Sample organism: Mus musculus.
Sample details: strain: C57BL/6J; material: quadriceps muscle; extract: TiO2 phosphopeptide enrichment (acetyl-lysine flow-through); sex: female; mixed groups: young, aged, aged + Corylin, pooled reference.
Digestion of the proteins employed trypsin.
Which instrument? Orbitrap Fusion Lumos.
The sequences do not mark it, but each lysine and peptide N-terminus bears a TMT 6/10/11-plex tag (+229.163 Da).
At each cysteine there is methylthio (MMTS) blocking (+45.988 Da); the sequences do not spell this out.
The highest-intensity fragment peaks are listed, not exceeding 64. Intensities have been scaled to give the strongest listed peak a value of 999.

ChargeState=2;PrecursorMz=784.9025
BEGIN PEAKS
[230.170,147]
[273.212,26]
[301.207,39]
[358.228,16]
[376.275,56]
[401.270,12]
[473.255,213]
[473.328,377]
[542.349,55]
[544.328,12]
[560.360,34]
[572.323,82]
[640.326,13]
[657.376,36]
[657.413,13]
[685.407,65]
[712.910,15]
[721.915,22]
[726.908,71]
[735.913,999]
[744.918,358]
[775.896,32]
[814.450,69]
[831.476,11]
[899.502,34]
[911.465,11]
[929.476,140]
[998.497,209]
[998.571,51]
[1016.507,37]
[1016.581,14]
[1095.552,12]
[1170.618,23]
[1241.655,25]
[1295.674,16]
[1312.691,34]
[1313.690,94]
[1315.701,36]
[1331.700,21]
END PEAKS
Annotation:
| m/z | ion |
|---|---|
| 230.170 | intact tag |
| 273.212 | a1 |
| 301.207 | b1 |
| 358.228 | b2 |
| 376.275 | y1 |
| 473.255 | b3 |
| 473.328 | y2 |
| 542.349 | y3-H3PO4 |
| 544.328 | a4 |
| 572.323 | b4 |
| 640.326 | y3 |
| 657.376 | y4-H3PO4 |
| 657.413 | a5 |
| 685.407 | b5 |
| 735.913 | precursor-H3PO4++ |
| 775.896 | precursor-H2O++ |
| 814.450 | b6 |
| 899.502 | y6-H3PO4 |
| 911.465 | b7-H2O |
| 929.476 | b7 |
| 998.497 | b8-H3PO4 |
| 998.571 | y7-H3PO4 |
| 1095.552 | b9-H3PO4 |
| 1170.618 | y9-H3PO4 |
Candidate: AGDVLEDS(+79.97)PK
Certainty: very strong
Modifications: phosphorylation on S8
Elemental formula: C59[13C]8H112N13[15N]2O25P
Theoretical neutral mass: 1567.7900 Da
Precursor mass error: +0.3 ppm
Share of listed intensity explained: 77%
Bond coverage: 9 of 9
Organism: Mus musculus
Neutral mass: 1567.790 Da